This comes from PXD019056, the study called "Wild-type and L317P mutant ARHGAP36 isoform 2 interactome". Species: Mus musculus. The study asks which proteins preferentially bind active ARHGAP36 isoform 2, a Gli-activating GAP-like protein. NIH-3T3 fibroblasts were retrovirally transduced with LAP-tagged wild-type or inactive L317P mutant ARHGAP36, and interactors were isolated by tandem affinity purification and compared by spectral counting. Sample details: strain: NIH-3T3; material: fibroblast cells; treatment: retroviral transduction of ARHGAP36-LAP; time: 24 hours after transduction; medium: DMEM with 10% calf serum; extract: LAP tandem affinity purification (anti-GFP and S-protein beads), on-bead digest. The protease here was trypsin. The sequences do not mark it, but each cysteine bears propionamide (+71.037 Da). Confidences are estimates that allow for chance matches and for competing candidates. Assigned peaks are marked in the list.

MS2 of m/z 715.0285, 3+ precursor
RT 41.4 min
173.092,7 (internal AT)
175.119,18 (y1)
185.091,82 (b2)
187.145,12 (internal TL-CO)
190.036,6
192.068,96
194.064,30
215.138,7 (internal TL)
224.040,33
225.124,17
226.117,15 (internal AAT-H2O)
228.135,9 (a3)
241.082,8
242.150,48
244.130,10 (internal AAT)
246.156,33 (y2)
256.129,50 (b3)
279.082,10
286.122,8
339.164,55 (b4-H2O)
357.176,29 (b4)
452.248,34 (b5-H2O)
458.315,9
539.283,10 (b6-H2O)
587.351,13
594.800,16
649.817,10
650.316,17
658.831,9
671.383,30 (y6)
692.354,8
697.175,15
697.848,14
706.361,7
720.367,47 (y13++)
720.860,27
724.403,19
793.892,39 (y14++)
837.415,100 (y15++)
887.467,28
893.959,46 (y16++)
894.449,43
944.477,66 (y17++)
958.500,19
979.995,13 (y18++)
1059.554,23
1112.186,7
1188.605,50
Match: (+42.01)-AAATLSFGPEREAEPAKEAR
How sure: fairly confident
Chemical formula: C92H147N27O32; Theoretical neutral mass: 2142.0705 Da; Share of listed intensity explained: 55%; Bonds covered: 9 of 19; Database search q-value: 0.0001; Protein match: Nischarin (Nisch, Q80TM9); Observed mass: 2142.064 Da
Likely co-fragmented peptide: LQETAYHELVAR, charge 2, m/z 715.37; its peaks: b2 242.150, y5 587.351, y7 887.467, y9 1059.554, y10 1188.605